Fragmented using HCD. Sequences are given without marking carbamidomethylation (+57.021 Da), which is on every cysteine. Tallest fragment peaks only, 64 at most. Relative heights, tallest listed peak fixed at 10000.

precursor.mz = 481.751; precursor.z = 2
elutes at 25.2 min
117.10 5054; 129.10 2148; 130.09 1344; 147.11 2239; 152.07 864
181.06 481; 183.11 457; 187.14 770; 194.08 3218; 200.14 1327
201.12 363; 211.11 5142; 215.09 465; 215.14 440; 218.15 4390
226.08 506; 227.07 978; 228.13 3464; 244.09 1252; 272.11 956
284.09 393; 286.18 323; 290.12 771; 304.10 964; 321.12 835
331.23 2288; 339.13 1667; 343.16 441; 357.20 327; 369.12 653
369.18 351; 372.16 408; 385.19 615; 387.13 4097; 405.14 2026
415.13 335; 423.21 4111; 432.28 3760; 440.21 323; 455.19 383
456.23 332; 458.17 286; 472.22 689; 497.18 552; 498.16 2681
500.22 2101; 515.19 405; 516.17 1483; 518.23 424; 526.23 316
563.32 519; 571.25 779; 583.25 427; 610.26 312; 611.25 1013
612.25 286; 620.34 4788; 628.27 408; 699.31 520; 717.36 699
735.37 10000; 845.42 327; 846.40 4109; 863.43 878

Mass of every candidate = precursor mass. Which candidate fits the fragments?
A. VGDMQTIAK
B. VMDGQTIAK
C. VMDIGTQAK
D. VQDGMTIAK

D
How many b and y ions does each candidate match? 5 for A, 5 for B, 3 for C and 10 for D.

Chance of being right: 99%
Fragment ions: {"y7": 735.37, "b2-NH3": 211.11, "y6": 620.34, "y2": 218.15, "y8-H2O++": 423.21, "y8-NH3": 846.40, "y4": 432.28, "b2": 228.13, "y3": 331.23, "y1": 147.11, "y1-H2O": 129.10, "internal-DGMT": 405.14, "y1-NH3": 130.09, "a2": 200.14, "internal-QD": 244.09, "internal-DGM": 304.10, "internal-GMT-H2O": 272.11, "y8": 863.43, "internal-GMT": 290.12, "internal-TI-CO": 187.14, "y7-H2O": 717.36, "y5": 563.32, "b3": 343.16, "internal-TI": 215.14, "y2-NH3": 201.12, "y8-H2O": 845.42, "internal-TIA": 286.18}